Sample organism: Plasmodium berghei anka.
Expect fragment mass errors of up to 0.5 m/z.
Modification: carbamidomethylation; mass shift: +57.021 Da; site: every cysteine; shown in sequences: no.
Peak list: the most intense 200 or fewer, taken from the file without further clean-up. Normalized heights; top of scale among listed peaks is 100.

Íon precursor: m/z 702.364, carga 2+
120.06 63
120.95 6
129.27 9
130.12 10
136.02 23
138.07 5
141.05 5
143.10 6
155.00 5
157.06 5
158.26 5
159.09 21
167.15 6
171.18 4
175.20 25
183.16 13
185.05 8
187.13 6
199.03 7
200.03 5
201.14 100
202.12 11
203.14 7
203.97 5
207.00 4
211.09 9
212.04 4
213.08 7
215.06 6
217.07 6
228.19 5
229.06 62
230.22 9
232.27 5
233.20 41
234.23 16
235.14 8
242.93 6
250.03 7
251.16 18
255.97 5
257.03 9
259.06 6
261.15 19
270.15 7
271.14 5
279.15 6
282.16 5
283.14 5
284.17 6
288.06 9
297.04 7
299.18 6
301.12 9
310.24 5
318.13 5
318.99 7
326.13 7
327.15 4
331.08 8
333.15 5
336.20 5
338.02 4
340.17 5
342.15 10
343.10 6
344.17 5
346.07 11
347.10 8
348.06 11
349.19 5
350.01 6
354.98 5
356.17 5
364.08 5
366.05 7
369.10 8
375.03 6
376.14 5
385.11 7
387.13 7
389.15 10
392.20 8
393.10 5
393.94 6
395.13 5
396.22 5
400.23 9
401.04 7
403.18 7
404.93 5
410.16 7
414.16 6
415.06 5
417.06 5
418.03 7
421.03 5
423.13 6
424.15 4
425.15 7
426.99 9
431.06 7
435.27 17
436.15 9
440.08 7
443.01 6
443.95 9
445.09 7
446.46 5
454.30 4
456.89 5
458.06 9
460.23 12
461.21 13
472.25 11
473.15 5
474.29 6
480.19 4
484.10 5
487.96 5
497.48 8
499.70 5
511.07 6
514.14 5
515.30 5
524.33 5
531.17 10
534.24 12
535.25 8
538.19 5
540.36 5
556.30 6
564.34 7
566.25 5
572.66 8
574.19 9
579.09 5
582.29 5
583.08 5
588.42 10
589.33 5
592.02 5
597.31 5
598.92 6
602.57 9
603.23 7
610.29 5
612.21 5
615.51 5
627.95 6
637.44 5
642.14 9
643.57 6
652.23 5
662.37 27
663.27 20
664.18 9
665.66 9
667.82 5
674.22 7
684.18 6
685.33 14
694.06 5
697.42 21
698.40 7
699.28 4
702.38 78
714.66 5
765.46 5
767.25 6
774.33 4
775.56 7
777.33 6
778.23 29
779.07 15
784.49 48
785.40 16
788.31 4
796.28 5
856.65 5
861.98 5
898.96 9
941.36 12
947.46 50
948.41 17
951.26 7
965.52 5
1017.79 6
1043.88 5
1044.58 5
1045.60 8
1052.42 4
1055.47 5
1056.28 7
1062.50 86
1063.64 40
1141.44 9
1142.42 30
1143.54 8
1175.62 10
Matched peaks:
  175.20 y1 +R
  288.06 y2 +I
  435.27 y3 +F
  534.24 y4 +V
  697.42 y5 +Y
  784.49 y6 +S
  947.46 y7 +Y
  1062.50 y8 +N(deam)
  1175.62 y9 +L
  588.42 y9 2+
  229.06 b2 +DL
  342.15 b3 +L
  211.09 b2-H2O
  603.23 b5-NH3
  201.14 a2
  120.06 imm F
  136.02 imm Y
  698.40 y5 13C
  785.40 y6 13C
  948.41 y7 13C
  1063.64 y8 13C
Sequences that fit:
#1 DLLN(deam)YSYVFIR - firm
Modified residues: deamidation on N4
Elemental formula: C67H98N14O19
Calculated monoisotopic mass: 1402.7133 Da
Intensity explained: 31%
Backbone bonds with an ion: 9 of 10
Neutral mass: 1402.713 Da